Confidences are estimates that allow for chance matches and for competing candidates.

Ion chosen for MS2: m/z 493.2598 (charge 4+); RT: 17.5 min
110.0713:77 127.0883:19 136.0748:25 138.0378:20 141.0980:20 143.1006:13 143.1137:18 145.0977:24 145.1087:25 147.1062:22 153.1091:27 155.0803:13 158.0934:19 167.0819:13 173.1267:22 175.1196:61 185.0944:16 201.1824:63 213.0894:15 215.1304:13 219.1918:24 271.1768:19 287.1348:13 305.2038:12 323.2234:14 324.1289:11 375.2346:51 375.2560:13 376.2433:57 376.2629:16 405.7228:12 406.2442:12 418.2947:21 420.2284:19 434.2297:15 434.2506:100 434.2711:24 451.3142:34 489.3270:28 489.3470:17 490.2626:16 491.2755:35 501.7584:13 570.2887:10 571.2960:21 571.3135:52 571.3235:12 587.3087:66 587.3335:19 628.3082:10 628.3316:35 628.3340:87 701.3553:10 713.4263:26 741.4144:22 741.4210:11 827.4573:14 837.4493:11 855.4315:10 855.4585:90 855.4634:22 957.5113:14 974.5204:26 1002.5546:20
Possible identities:
* (itraq8)-EHGINFIGPNPDSIR: 0.99
Calculated mass: 1969.0324 Da | Bond coverage: 11 of 14 | Measured neutral mass: 1969.010 Da | Stretches of unproven order: F6-I7, G8-P9, S13-I14
Interpreted peaks:
- 434.2506: b1
- 628.3340: b3
- 110.0713: immonium H
- 587.3087: y5
- 175.1196: y1
- 571.3135: b2
- 375.2346: y3
- 713.4263: a4
- 855.4634: b5
- 158.0934: y1-NH3
- 271.1768: y2-NH3
- 490.2626: y4
- 741.4210: b4
- 837.4493: b5-H2O
- 570.2887: y5-NH3
- 701.3553: y6
- 855.4315: y8

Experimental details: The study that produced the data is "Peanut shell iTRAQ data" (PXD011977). The specimen is from Arachis hypogaea. Sample conditions: run type: fraction series; material: shell; extract: high-pH reversed-phase peptide fraction; itraq channels: mixed treatment conditions. The peptides come from proteins digested with trypsin. Mass spectrometer: TripleTOF 5600.